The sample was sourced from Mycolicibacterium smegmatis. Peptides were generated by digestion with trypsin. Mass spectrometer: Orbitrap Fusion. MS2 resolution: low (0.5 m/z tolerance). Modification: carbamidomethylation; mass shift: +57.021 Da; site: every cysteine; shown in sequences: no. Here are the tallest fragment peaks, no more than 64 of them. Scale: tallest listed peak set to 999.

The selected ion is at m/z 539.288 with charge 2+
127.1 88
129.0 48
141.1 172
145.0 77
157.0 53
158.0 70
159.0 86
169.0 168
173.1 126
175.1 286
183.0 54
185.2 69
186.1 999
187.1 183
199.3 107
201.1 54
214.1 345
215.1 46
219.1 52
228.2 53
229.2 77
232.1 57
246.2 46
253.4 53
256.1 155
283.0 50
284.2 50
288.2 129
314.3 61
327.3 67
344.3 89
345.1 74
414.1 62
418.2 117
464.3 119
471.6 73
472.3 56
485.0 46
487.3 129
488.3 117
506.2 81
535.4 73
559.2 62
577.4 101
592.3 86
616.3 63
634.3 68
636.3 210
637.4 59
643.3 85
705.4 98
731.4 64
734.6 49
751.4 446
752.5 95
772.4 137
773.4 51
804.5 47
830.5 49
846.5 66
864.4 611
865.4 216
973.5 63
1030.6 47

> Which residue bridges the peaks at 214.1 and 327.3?
The step is 113.2; leucine or isoleucine (L/I) has residue mass 113.1 and matches it.

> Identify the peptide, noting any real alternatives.
NVIDTAFAAR, very strong, 99%

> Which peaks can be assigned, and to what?
y_1-H2O: 157.0
y_1-NH3: 158.0
y_1: 175.1
a_2: 186.1
b_2: 214.1
y_2-H2O: 228.2
y_2-NH3: 229.2
y_2: 246.2
b_3: 327.3
a_4: 414.1
y_4: 464.3
y_5: 535.4
y_6: 636.3
y_6 13C: 637.4
y_7: 751.4
y_7 13C: 752.5
a_8: 804.5
y_8-H2O: 846.5
y_8: 864.4
y_8 13C: 865.4

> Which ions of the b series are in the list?
b2 and b3.

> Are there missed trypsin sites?
None present.